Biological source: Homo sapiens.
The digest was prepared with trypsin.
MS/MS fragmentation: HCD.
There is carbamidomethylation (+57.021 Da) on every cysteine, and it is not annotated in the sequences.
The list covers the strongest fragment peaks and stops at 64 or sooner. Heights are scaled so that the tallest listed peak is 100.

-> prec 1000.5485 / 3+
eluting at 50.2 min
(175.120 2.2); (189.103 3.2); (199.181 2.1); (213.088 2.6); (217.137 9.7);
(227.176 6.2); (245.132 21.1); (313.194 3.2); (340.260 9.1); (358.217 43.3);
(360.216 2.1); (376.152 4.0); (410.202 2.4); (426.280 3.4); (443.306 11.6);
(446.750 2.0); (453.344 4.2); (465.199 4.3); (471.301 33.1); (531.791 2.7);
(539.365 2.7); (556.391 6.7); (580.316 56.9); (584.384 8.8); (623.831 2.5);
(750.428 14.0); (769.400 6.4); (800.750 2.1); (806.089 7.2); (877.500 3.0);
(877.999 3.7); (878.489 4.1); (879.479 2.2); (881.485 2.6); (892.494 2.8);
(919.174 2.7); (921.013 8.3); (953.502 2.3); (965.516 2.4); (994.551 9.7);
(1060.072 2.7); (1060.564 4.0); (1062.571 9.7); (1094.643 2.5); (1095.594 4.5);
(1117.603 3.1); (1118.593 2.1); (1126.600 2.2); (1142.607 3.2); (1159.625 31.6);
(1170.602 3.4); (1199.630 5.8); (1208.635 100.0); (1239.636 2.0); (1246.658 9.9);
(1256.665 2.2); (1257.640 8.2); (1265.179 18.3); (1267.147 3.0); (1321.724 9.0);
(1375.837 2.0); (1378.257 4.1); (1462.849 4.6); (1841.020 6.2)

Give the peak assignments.
175.120: y1 +R
750.428: y8
878.489: y10 +GA
965.516: y11 +S
1062.571: y12 +P
531.791: y12++
1159.625: y13 +P
580.316: y13++
1246.658: y14 +S
623.831: y14++
769.400: y17++ +PGH
953.502: y21++
1060.072: y23++ +GR
1095.594: y24++ +A
1208.635: y26++ +PE
1265.179: y27++ +L
1321.724: y28++ +L
881.485: y28+++
1378.257: y29++ +L
919.174: y29+++
245.132: b2 +ML
358.217: b3 +L
471.301: b4 +L
584.384: b5 +L
1094.643: b10
1462.849: b14
877.500: b17++ +PGH
1841.020: b18 +S
921.013: b18++
1142.607: y13-NH3
1199.630: y26-H2O++
1256.665: y27-NH3++
217.137: a2
443.306: a4
556.391: a5
994.551: precursor-H2O+++
199.181: int(LL-CO)
227.176: int(LL)
340.260: int(LLL)
410.202: int(PPSGA)
453.344: int(LLLL)
877.999: b17++ 13C

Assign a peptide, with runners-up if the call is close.
MLLLLPEAGRPALSPGHSPPSGAPGPPAGVR
Confidence in the match: 99%